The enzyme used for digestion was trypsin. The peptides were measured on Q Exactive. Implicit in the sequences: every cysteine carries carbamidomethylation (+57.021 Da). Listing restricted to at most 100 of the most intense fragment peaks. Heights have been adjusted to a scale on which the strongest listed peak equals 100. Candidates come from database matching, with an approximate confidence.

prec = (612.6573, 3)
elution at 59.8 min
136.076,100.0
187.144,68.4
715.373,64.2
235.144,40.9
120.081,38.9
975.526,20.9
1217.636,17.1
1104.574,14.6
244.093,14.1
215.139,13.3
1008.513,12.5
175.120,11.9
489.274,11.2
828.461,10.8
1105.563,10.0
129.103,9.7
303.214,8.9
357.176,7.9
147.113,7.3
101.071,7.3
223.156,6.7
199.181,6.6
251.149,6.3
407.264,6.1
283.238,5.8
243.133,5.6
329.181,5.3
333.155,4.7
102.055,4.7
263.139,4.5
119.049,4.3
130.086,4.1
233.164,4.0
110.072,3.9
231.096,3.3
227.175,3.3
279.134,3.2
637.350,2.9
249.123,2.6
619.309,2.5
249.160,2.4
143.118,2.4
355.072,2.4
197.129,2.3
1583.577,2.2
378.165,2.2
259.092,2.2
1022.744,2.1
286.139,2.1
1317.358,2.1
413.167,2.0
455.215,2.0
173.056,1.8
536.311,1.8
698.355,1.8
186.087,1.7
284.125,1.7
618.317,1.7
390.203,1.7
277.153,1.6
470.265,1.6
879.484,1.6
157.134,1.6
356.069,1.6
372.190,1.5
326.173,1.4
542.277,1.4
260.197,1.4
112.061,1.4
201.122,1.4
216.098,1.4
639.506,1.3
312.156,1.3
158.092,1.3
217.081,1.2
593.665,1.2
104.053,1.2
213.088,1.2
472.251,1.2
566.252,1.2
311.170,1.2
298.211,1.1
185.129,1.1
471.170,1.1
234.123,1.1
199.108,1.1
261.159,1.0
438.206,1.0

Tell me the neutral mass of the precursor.
1834.950 Da. Working: subtract the proton mass 1.00728 from the m/z, then multiply by 3.

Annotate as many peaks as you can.
immonium Y (136.076), y(6)+ (715.373), a(2)+ (235.144), immonium F (120.081), y(8)+ (975.526), y(10)+ (1217.636), y(9)+ (1104.574), internal-GDA (244.093), internal-LE-CO (215.139), b(9)+ (1008.513), y(1)+ (175.120), y(4)+ (489.274), y(7)+ (828.461), y(2)+ (303.214), internal-GDAL (357.176), internal-LL-CO (199.181), internal-LE (243.133), immonium E (102.055), b(2)+ (263.139), internal-FL-CO (233.164), internal-LL (227.175), b(6)+ (619.309), internal-PEGE (413.167), internal-GD (173.056), y(6)-NH3+ (698.355), internal-PEG (284.125), y(5)+ (618.317), internal-LEF (390.203), internal-AL-CO (157.134), internal-LEF-H2O (372.190), y(1)-NH3+ (158.092), y(4)-NH3+ (472.251), internal-ALL (298.211), internal-AL (185.129), internal-FL (261.159)

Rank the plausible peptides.
YVGDALLEFLPEGEKR
Estimated confidence: 0.99

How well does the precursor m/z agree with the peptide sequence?
The deviation from the calculated m/z of 612.6561 is +1.9 ppm.

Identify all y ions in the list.
y1, y2, y4, y5, y6, y7, y8, y9 and y10.

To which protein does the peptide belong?
DUF4139 domain-containing protein (TPE_0016, S6A7Q9, Treponema pedis), residues 430 to 445.